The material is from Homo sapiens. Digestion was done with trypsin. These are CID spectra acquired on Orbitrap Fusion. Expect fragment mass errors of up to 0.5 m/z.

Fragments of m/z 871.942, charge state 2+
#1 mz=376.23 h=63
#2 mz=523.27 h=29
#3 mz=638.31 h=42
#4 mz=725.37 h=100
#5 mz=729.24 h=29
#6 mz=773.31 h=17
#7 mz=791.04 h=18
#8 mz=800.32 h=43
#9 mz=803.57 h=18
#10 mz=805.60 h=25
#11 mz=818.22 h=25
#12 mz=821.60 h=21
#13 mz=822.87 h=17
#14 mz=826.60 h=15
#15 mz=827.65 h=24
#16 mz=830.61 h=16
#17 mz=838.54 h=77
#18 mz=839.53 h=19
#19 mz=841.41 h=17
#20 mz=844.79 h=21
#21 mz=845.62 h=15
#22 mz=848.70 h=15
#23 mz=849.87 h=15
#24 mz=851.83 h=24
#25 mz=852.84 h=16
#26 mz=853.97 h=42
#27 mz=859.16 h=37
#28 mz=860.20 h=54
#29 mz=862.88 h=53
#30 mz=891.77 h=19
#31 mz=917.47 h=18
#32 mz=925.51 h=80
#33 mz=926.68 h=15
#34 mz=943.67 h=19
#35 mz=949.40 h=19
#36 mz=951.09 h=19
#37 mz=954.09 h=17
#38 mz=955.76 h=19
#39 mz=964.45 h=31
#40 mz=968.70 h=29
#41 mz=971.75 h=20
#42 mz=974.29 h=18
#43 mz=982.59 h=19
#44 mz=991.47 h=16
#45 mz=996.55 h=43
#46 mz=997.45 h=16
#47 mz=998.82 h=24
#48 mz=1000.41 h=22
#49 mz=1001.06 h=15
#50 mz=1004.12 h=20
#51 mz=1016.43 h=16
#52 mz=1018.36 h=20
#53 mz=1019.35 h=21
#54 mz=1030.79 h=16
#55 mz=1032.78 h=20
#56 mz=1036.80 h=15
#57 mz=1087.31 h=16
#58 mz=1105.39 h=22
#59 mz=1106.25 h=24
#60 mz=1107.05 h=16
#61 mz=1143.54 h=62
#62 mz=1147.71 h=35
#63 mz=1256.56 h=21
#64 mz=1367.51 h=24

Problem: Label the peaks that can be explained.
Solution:
725.37  y4
925.51  y6
838.54  y5
376.23  y1
1143.54  y8
862.88  precursor-H2O²⁺
996.55  y7
800.32  b7-H2O
638.31  y3
729.24  b6-H2O
523.27  y2
818.22  b7
1367.51  b12
1000.41  b9-H2O
1105.39  b10
1256.56  y9
1018.36  b9
839.53  y5 M+1
997.45  y7 M+1
926.68  y6 M+1

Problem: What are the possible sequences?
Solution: ELDELM(ox)ASLSDFK(tmt) [0.99]

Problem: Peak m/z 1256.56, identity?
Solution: Assignment for m/z 1256.56: y9, i.e. the last 9 residues (LMASLSDFK), charge 1+.

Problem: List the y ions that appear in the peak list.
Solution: y1, y2, y3, y4, y5, y6, y7, y8 and y9.

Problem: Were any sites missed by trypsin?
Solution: There are none.

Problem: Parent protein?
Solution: Paxillin (PXN, P49023), residues 265 to 277.